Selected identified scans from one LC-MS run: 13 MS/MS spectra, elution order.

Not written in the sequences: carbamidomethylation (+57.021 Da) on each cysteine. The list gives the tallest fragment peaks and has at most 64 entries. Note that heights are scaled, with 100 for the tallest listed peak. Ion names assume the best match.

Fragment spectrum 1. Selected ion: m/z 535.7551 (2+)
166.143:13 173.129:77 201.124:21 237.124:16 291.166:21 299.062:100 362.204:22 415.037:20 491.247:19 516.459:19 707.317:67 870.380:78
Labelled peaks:
| m/z | ion |
|---|---|
| 291.166 | y3 +SGK |
| 362.204 | y4 +A |
| 491.247 | y5 +E |
| 707.317 | y7 +TD |
| 870.380 | y8 +Y |
| 201.124 | b2 +VT |
| 237.124 | y5-H2O++ |
| 173.129 | a2 |
Top candidate: VTYTDEASGK (prob. 99%)
Mods: none
Monoisotopic mass: 1069.4928 Da
Organism: Pseudomonas aeruginosa
Order not fixed by the main ion series: V1-T2, T4-D5, S8-K10

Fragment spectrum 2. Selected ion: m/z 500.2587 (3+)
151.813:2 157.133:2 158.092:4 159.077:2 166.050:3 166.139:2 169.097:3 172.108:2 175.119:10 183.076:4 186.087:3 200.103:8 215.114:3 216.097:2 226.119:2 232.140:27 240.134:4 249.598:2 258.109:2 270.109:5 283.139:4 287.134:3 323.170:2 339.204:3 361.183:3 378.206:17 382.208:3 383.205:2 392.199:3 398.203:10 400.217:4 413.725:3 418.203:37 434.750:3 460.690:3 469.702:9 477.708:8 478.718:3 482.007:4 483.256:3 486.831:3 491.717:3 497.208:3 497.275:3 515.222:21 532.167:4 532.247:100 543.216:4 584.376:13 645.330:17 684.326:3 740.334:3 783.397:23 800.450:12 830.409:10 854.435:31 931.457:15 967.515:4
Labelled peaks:
| m/z | ion |
|---|---|
| 175.119 | y1 +R |
| 232.140 | y2 +G |
| 361.183 | y3 +E |
| 418.203 | y4 +G |
| 532.247 | y5 +N |
| 645.330 | y6 +I |
| 323.170 | y6++ |
| 830.409 | y9 +GGA |
| 931.457 | y10 +T |
| 169.097 | b2 +AP |
| 226.119 | b3 +G |
| 783.397 | b9 |
| 392.199 | b9++ |
| 854.435 | b10 +A |
| 967.515 | b11 +I |
| 158.092 | y1-NH3 |
| 215.114 | y2-NH3 |
| 515.222 | y5-NH3 |
| 159.077 | int. TG |
| 186.087 | int. GGA |
| 216.097 | int. TGG |
| 270.109 | int. PGD |
| 287.134 | int. TGGA |
| 398.203 | int. PGDK |
| 400.217 | int. GDKV |
Top candidate: APGDKVTGGAINGEGR (prob. 99%)
Mods: none
Monoisotopic mass: 1497.7536 Da
Organism: Pseudomonas aeruginosa
Order not fixed by the main ion series: A1-P2, D4-V6

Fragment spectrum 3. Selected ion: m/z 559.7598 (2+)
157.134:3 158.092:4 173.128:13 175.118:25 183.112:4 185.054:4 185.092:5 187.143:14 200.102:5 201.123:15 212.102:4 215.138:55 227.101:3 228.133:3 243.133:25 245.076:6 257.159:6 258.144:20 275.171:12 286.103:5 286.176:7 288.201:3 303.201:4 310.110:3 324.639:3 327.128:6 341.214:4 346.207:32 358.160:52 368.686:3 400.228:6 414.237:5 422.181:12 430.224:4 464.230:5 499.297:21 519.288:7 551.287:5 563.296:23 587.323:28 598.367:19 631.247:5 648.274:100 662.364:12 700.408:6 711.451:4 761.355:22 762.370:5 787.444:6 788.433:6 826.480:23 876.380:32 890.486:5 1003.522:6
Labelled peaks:
| m/z | ion |
|---|---|
| 175.118 | y1 +R |
| 422.181 | y3 +SC |
| 648.274 | y5 +PE |
| 324.639 | y5++ |
| 761.355 | y6 +L |
| 876.380 | y7 +D |
| 243.133 | b2 +LE |
| 358.160 | b3 +D |
| 158.092 | y1-NH3 |
| 631.247 | y5-NH3 |
| 215.138 | a2 |
| 227.101 | int. PE |
| 245.076 | int. ED |
Top candidate: LEDLPESCR (prob. 99%)
Mods: only the fixed ones
Monoisotopic mass: 1117.5074 Da
Organism: Pseudomonas aeruginosa
Order not fixed by the main ion series: L1-E2, P5-E6, S7-C8

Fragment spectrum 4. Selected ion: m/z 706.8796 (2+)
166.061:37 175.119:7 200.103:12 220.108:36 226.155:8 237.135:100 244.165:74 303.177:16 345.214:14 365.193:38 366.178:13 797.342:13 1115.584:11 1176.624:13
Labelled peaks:
| m/z | ion |
|---|---|
| 244.165 | y2 +PK |
| 345.214 | y3 +T |
| 1176.624 | y11 |
| 237.135 | b2 +VH |
| 365.193 | b3 +Q |
| 226.155 | y2-H2O |
Top candidate: VHQVDSVGVFTPK (prob. 90%)
Mods: none
Monoisotopic mass: 1411.7460 Da
Organism: Pseudomonas aeruginosa
Order not fixed by the main ion series: V1-H2, V4-F10, P12-K13

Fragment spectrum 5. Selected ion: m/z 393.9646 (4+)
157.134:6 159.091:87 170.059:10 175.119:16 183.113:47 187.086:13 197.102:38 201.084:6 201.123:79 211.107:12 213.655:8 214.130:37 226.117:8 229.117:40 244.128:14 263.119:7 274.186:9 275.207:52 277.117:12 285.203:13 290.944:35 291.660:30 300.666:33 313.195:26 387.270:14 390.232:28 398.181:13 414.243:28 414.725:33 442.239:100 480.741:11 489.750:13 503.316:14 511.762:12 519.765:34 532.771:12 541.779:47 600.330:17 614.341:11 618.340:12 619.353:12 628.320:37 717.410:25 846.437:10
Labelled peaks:
| m/z | ion |
|---|---|
| 275.207 | y2 +KK |
| 390.232 | y3 +D |
| 503.316 | y4 +L |
| 618.340 | y5 +D |
| 717.410 | y6 +V |
| 214.130 | b2 +GR |
| 313.195 | b3 +V |
| 442.239 | b4 +E |
| 628.320 | b5 +W |
| 600.330 | y5-H2O |
| 300.666 | y5-H2O++ |
| 414.725 | y7-H2O++ |
| 197.102 | b2-NH3 |
| 285.203 | a3 |
| 414.243 | a4 |
| 201.123 | int. VE-CO |
| 211.107 | int. VE-H2O |
| 229.117 | int. VE |
| 244.128 | int. DK |
| 159.091 | imm(W) |
Top candidate: GRVEWVEVDLDKK (prob. 99%)
Mods: none
Monoisotopic mass: 1571.8308 Da
Organism: Pseudomonas aeruginosa
Order not fixed by the main ion series: G1-R2, V6-E7

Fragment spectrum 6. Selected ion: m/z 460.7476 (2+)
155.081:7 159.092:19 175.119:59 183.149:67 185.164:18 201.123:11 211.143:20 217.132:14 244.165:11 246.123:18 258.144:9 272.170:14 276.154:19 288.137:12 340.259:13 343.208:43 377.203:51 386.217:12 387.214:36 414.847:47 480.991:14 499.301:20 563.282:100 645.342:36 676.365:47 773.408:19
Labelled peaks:
| m/z | ion |
|---|---|
| 276.154 | y2 +EK |
| 377.203 | y3 +T |
| 563.282 | y4 +W |
| 676.365 | y5 +I |
| 387.214 | y6++ +P |
| 645.342 | b5 |
| 258.144 | y2-H2O |
| 217.132 | a2 |
| 183.149 | int. PI-CO |
| 211.143 | int. PI |
| 159.092 | imm(W) |
Top candidate: FPIWTEK (prob. 99%)
Mods: none
Monoisotopic mass: 919.4804 Da
Organism: Pseudomonas aeruginosa
Order not fixed by the main ion series: E6-K7

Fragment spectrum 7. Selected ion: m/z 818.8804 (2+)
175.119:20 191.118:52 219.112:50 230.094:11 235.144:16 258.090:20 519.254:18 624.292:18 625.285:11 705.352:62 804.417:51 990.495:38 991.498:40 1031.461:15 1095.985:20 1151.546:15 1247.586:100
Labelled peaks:
| m/z | ion |
|---|---|
| 175.119 | y1 +R |
| 519.254 | y5 |
| 705.352 | y7 +SV |
| 804.417 | y8 +V |
| 990.495 | y9 +W |
| 1247.586 | y11 +PC |
| 624.292 | y11++ |
| 219.112 | b2 +AF |
| 191.118 | a2 |
| 230.094 | int. PC-CO |
| 258.090 | int. PC |
| 991.498 | y9 iso1 |
Top candidate: AFGNPCWVSVGSAER (prob. 99%)
Mods: only the fixed ones
Monoisotopic mass: 1635.7464 Da
Organism: Pseudomonas aeruginosa
Order not fixed by the main ion series: A1-F2, G3-N4, P5-C6, S9-V10, G11-E14

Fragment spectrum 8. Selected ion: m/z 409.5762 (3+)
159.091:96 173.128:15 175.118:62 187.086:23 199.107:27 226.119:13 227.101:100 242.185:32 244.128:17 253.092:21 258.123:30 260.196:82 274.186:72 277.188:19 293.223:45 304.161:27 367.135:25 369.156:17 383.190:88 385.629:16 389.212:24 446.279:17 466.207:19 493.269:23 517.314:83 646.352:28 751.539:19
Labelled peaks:
| m/z | ion |
|---|---|
| 260.196 | y2 +LK |
| 446.279 | y3 +W |
| 517.314 | y4 +A |
| 646.352 | y5 +E |
| 493.269 | y8++ +PEI |
| 242.185 | b2 +LK |
| 159.091 | imm(W) |
Top candidate: LKPEIEAWLK (prob. 99%)
Mods: none
Monoisotopic mass: 1225.7071 Da
Organism: Pseudomonas aeruginosa
Order not fixed by the main ion series: L1-K2, P3-I5, L9-K10

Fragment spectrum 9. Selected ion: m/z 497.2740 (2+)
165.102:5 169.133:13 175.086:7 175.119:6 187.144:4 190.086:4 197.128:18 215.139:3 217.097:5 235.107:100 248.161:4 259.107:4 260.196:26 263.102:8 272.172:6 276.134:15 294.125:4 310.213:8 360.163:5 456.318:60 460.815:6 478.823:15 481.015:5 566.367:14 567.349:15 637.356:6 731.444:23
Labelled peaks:
| m/z | ion |
|---|---|
| 260.196 | y2 +LK |
| 456.318 | y4 +PV |
| 731.444 | y6 +FQ |
| 263.102 | b2 +DF |
| 567.349 | y5-NH3 |
| 235.107 | a2 |
| 169.133 | int. PV-CO |
| 197.128 | int. PV |
| 276.134 | int. FQ |
| 310.213 | int. PVL |
Top candidate: DFFQPVLK (prob. 90%)
Mods: none
Monoisotopic mass: 992.5331 Da
Organism: Pseudomonas aeruginosa
Order not fixed by the main ion series: D1-F2, F3-Q4, P5-V6, L7-K8

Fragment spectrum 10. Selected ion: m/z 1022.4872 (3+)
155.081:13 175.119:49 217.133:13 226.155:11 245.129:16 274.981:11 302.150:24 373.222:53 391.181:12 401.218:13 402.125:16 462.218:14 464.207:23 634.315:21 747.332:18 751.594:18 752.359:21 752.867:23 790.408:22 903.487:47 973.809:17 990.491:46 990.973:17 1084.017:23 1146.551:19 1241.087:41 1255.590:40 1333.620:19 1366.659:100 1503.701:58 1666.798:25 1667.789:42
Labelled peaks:
| m/z | ion |
|---|---|
| 175.119 | y1 +R |
| 464.207 | y4 +SSD |
| 634.315 | y6 +AV |
| 790.408 | y8 +GV |
| 903.487 | y9 +I |
| 1366.659 | y13 |
| 1503.701 | y14 +H |
| 752.359 | y14++ |
| 1666.798 | y15 +Y |
| 245.129 | b2 +FP |
| 302.150 | b3 +G |
| 401.218 | b4 +V |
| 217.133 | a2 |
| 373.222 | a4 |
| 155.081 | int. PG |
| 402.125 | int. DGND |
| 752.867 | y14++ iso1 |
| 1667.789 | y15 iso1 |
Top candidate: FPGVNASIDGNDIVYHGYQDIGVAVSSDR (prob. 90%)
Mods: none
Monoisotopic mass: 3064.4526 Da
Organism: Pseudomonas aeruginosa
Order not fixed by the main ion series: F1-P2, N5-V14, G17-D20, G22-V23, A24-V25, S26-D28

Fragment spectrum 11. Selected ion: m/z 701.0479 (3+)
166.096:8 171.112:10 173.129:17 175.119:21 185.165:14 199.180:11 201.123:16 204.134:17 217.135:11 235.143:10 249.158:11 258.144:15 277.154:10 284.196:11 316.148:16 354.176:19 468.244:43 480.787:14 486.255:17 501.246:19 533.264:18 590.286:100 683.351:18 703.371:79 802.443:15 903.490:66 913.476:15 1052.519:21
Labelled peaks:
| m/z | ion |
|---|---|
| 204.134 | y2 +GK |
| 533.264 | y6 |
| 590.286 | y7 +G |
| 703.371 | y8 +I |
| 802.443 | y9 +V |
| 903.490 | y10 +T |
| 171.112 | b2 +GL |
| 258.144 | b3 +S |
| 486.255 | b5 +LD |
| 468.244 | b5-H2O |
| 173.129 | int. LS-CO |
| 201.123 | int. LS |
| 316.148 | int. SLD |
| 354.176 | int. PAGQ |
| 501.246 | int. PAGQF |
Top candidate: GLSLDIPAGQFVTVIGSNGAGK (prob. 90%)
Mods: none
Monoisotopic mass: 2100.1215 Da
Organism: Pseudomonas aeruginosa
Order not fixed by the main ion series: G1-L2, L4-D5, I6-V12, S17-A20, G21-K22

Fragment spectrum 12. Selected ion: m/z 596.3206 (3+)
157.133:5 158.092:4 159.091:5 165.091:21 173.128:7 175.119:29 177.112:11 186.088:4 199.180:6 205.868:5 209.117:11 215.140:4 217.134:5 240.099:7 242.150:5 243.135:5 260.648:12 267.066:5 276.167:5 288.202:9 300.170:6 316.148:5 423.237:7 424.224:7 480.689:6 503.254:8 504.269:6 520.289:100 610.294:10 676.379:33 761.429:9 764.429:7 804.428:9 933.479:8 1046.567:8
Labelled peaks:
| m/z | ion |
|---|---|
| 175.119 | y1 +R |
| 276.167 | y2 +T |
| 423.237 | y3 +F |
| 520.289 | y4 +P |
| 260.648 | y4++ |
| 676.379 | y6 +GV |
| 933.479 | y8 +EQ |
| 1046.567 | y9 +I |
| 158.092 | y1-NH3 |
| 424.224 | b4-H2O |
| 610.294 | b5-H2O |
| 186.088 | int. QG |
| 215.140 | int. IE-CO |
| 242.150 | int. IQ |
| 243.135 | int. IE |
| 300.170 | int. WL |
| 159.091 | imm(W) |
Top candidate: EAIQWLIEQGVPFTR (prob. 99%)
Mods: none
Monoisotopic mass: 1785.9414 Da
Organism: Pseudomonas aeruginosa
Order not fixed by the main ion series: E1-L6, E8-Q9, G10-V11

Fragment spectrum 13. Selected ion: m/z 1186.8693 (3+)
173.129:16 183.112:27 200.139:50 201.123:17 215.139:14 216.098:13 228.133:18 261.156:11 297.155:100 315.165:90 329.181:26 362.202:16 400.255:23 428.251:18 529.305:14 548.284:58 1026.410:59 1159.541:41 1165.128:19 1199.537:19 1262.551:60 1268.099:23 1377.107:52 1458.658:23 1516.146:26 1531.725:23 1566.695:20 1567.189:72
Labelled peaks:
| m/z | ion |
|---|---|
| 261.156 | y2 +NK |
| 362.202 | y3 +T |
| 548.284 | y4 +W |
| 1026.410 | y8 |
| 1262.551 | y10 +HV |
| 1531.725 | y13 +GLV |
| 1268.099 | y22++ |
| 201.123 | b2 +VT |
| 315.165 | b3 +N |
| 428.251 | b4 +L |
| 529.305 | b5 +T |
| 183.112 | b2-H2O |
| 297.155 | b3-H2O |
| 173.129 | a2 |
| 400.255 | a4 |
| 200.139 | int. NL-CO |
| 215.139 | int. LT |
| 216.098 | int. TN |
| 228.133 | int. NL |
| 329.181 | int. TNL |
Top candidate: VTNLTDYGCFAELEEGVEGLVHVSEM(+15.99)DWTNK (prob. 90%)
Mods: oxidation on M26
Monoisotopic mass: 3557.5967 Da
Organism: Pseudomonas aeruginosa
Order not fixed by the main ion series: V1-T2, D6-C9, F10-E18, G19-V21, H22-V23, S24-D27, N30-K31

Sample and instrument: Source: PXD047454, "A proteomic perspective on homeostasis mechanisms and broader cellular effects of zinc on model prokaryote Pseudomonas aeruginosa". This sample is of Pseudomonas aeruginosa PAO1 origin. Sample details: material: cells; medium: M9 minimal medium; time: 16 h (mid-log phase). enzyme=trypsin. Acquisition instrument: Q Exactive.